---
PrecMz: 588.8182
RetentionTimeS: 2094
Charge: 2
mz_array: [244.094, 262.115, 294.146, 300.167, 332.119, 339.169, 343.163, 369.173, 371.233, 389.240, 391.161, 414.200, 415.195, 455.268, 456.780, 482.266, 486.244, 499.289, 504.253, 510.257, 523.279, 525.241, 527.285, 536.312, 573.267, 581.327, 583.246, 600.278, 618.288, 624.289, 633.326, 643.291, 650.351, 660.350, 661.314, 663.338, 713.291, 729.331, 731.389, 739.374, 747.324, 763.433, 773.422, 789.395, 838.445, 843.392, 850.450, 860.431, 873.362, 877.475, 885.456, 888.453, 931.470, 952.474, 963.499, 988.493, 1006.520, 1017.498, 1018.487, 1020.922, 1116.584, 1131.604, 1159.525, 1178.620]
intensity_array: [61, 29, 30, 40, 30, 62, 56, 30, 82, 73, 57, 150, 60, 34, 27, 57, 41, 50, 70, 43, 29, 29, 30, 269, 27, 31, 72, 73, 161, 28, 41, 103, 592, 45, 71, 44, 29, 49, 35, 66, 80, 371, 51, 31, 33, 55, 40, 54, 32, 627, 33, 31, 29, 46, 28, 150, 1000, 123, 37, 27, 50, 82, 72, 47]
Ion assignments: 389.240 y3, 536.312 y4, 650.351 y5, 763.433 y6, 877.475 y7, 1006.520 y8, 414.200 b4, 527.285 b5, 371.233 y3-H2O, 633.326 y5-NH3, 988.493 y8-H2O, 510.257 b5-NH3, 624.289 b6-NH3, 499.289 a5, 244.094 int(EN), 343.163 int(VEN), 391.161 int(NFE)
Match: AVENINFEIK - 99%
Chemical formula: C53H85N13O17; Mass error: +2.7 ppm; Bonds covered: 6 of 9; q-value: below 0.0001; Residues the ladder does not order: A1-V2, E8-K10

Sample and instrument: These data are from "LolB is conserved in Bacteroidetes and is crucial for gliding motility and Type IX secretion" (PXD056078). In terms of species, the sample is from Flavobacterium johnsoniae. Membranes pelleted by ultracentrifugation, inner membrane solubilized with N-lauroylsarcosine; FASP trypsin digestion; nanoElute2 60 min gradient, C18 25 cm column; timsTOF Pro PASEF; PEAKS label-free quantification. The sample was digested using trypsin. Tandem mass spectra were obtained on timsTOF Pro.